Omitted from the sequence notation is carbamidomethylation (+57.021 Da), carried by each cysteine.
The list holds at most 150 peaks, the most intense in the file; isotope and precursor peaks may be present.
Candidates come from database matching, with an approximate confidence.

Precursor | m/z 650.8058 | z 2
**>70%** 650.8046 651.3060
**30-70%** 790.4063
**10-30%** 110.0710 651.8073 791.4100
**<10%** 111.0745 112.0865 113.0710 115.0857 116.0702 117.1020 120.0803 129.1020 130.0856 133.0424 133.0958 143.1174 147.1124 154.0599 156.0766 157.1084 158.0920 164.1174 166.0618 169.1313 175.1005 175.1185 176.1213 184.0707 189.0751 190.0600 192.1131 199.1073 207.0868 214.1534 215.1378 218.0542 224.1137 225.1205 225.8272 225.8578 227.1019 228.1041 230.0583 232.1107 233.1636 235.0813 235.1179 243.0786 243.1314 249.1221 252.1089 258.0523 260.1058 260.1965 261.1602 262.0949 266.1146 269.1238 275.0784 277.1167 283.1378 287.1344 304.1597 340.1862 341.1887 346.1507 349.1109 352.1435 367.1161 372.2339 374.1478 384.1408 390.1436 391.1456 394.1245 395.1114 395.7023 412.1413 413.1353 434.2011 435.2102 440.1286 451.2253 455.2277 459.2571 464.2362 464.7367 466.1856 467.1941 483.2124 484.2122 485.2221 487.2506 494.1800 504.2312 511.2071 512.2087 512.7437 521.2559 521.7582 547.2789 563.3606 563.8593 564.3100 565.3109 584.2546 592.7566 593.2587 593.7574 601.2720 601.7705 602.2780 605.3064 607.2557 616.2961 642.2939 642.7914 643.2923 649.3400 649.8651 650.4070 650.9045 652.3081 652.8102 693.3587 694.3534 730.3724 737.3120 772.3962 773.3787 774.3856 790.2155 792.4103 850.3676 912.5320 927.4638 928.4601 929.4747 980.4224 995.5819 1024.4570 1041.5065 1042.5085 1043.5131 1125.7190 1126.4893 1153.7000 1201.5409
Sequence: VCNHPELFER (confidence 99%)
Modifications: only the fixed ones
Molecular formula: C56H85N17O17S
Calculated mass: 1299.6030 Da
Mass error: -4.6 ppm
Explained intensity: 84%
Bond coverage: 9 of 9
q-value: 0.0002
Protein match: Chromatin-remodeling ATPase INO80 (INO80, Q9ULG1)
Protein positions: 815-824
Neutral mass: 1299.597 Da
Order not shown by the fragments: none
Peak assignments: 110.0710 imm(H); 111.0745 imm(H) 13C; 112.0865 imm(R-NH3); 120.0803 imm(F); 133.0424 imm(C(cam)); 157.1084 y1-H2O; 158.0920 y1-NH3; 175.1185 y1; 176.1213 y1 13C; 199.1073 int PE-CO; 215.1378 int EL-CO; 224.1137 int NH-CO; 225.1205 int EL-H2O; 227.1019 int PE; 228.1041 int PE 13C; 232.1107 a2; 233.1636 int LF-CO; 235.1179 int HP; 243.1314 int EL; 249.1221 int FE-CO; 252.1089 int NH; 260.1058 b2; 261.1602 int LF; 275.0784 int CN; 277.1167 int FE; 287.1344 y2-NH3; 304.1597 y2; 340.1862 int PEL; 341.1887 int PEL 13C; 346.1507 a3; 374.1478 b3; 395.7023 y6++; 412.1413 int CNH; 434.2011 y3-NH3; 451.2253 y3; 455.2277 y7-H2O++; 464.2362 y7++; 464.7367 y7++ 13C; 483.2124 a4; 484.2122 a4 13C; 487.2506 int PELF; 494.1800 b4-NH3; 511.2071 b4; 512.2087 b4 13C; 512.7437 y8-NH3++; 521.2559 y8++; 521.7582 y8++ 13C; 547.2789 y4-NH3; 564.3100 y4; 565.3109 y4 13C; 592.7566 y9-NH3++; 593.2587 y9-NH3++ 13C; 593.7574 y9-NH3++ 13C2; 601.2720 y9++; 601.7705 y9++ 13C; 602.2780 y9++ 13C2; 616.2961 int PELFE; 642.2939 precursor-NH3++; 642.7914 precursor-NH3++ 13C; 643.2923 precursor-NH3++ 13C2; 650.8046 precursor++; 651.3060 precursor++ 13C; 651.8073 precursor++ 13C2; 652.3081 precursor++ 13C3; 693.3587 y5; 772.3962 y6-H2O; 773.3787 y6-NH3; 774.3856 y6-NH3 13C; 790.4063 y6; 791.4100 y6 13C; 792.4103 y6 13C2; 927.4638 y7; 928.4601 y7 13C; 980.4224 b8-NH3; 1041.5065 y8; 1042.5085 y8 13C; 1043.5131 y8 13C2; 1126.4893 b9; 1201.5409 y9

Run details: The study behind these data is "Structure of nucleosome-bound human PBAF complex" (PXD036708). In terms of species, the sample is from Homo sapiens. Sample conditions: strain: Expi293F; material: purified recombinant PBAF complex bound to acetylated nucleosome; treatment: DSS cross-linking with ADP-BeF3. The digesting enzyme was trypsin. Recorded with HCD fragmentation (instrument: Q Exactive).